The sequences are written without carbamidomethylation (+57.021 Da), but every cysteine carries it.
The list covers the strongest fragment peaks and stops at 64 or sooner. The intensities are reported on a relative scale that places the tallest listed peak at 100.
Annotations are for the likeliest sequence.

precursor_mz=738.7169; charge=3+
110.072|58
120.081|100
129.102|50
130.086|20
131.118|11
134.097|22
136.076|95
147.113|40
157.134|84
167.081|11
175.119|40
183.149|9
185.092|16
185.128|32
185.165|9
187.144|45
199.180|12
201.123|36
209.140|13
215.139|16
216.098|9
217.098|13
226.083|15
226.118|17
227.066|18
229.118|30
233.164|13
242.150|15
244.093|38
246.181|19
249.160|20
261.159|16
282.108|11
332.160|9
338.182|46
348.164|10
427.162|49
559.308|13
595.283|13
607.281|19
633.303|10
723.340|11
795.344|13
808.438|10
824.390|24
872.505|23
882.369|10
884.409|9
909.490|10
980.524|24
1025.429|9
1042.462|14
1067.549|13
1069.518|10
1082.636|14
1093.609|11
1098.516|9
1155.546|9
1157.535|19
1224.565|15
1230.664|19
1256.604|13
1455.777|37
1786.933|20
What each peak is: [(147.113, "y1"), (246.181, "y2"), (909.490, "y7"), (980.524, "y8"), (1093.609, "y9"), (1230.664, "y10"), (1455.777, "y12"), (1786.933, "y15"), (185.128, "b2"), (129.102, "y1-H2O"), (130.086, "y1-NH3"), (157.134, "a2"), (332.160, "int. PSF"), (110.072, "immonium H"), (120.081, "immonium F"), (136.076, "immonium Y")]
Best hit: ALQDPSFPQHLAMQQYIVK 99%
Modifications: none
Calculated mass: 2213.1303 Da
Share of listed intensity explained: 43%
Backbone bonds with an ion: 9 of 18
Measured neutral mass: 2213.129 Da

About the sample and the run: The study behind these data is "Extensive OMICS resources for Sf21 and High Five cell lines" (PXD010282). Species listed for the study: Spodoptera frugiperda and Trichoplusia ni. Experimental condition: strain: Sf21; material: cells; extract: tryptic peptides, high pH reversed-phase prefractionated; method: MaxQuant Andromeda peak list, HCD FTMS. The digesting enzyme was trypsin. Fragment m/z values are singly charged equivalents where a charge could be assigned, and as recorded otherwise.